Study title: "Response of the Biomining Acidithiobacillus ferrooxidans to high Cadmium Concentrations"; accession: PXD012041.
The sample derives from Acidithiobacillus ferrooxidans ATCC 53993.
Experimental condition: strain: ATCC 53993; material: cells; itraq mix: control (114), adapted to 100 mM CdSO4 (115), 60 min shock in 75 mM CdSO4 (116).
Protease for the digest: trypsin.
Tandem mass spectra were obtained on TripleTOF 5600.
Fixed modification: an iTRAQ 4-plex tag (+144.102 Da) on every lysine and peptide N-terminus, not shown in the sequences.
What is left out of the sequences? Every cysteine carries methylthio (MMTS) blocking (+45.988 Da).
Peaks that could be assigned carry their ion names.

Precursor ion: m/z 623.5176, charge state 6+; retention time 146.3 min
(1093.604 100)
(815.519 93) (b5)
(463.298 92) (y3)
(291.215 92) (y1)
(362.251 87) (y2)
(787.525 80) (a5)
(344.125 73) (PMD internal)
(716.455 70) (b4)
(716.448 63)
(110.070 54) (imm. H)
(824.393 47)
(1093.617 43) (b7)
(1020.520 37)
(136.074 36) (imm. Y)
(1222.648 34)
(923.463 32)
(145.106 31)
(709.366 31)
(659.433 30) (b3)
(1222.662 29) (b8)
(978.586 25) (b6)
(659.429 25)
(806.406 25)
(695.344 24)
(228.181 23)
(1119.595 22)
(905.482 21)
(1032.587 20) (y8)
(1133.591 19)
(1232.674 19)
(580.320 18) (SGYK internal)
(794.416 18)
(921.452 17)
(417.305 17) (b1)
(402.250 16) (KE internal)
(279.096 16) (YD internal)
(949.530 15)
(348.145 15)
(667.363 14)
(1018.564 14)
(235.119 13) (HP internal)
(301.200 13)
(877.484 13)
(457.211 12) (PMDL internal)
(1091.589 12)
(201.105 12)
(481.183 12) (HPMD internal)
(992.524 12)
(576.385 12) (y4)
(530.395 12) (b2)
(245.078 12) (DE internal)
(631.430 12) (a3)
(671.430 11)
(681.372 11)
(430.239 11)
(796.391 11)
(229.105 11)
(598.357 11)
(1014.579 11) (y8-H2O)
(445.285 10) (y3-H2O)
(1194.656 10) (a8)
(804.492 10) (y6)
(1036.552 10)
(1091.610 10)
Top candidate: KLEGVYDEIVDSGYKEPVIHPMDLLTAK
Estimated probability: 0.99
Modifications: only the fixed ones; Share of listed intensity explained: 56%; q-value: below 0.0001; Neutral mass: 3735.062 Da; Residues the ladder does not order: I9-H20, P21-M22, D23-L24